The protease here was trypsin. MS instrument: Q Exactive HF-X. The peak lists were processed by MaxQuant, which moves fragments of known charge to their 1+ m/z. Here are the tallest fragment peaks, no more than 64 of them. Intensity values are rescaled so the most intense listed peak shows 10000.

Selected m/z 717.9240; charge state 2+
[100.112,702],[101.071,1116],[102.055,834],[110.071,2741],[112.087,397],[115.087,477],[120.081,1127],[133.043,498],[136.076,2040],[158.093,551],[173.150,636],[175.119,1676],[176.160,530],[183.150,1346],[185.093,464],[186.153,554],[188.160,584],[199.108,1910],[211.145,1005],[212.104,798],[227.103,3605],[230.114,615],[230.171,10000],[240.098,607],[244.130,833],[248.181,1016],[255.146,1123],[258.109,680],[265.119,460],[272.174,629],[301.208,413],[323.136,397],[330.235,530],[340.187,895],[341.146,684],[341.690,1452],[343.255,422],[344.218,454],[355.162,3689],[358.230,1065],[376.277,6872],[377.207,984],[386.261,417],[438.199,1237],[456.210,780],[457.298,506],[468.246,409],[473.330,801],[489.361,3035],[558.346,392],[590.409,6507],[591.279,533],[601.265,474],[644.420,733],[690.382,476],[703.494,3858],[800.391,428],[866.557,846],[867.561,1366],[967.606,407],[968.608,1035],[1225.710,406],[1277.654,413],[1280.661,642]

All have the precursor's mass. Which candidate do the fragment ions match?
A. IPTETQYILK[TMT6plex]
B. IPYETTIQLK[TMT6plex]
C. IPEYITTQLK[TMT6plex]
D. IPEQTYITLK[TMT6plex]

Pick D, IPEQTYITLK[TMT6plex]. A count of matched b and y ions gives 3 for A, 3 for B, 4 for C and 9 for D.

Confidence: confident, 99%
Peak identities: 101.071 (imm Q) | 102.055 (imm E) | 136.076 (imm Y) | 183.150 (a2) | 211.145 (b2) | 230.171 (whole tag) | 340.187 (b3) | 355.162 (internal PEQ) | 376.277 (y1) | 456.210 (internal PEQT) | 468.246 (b4) | 489.361 (y2) | 590.409 (y3) | 703.494 (y4) | 866.557 (y5) | 967.606 (y6)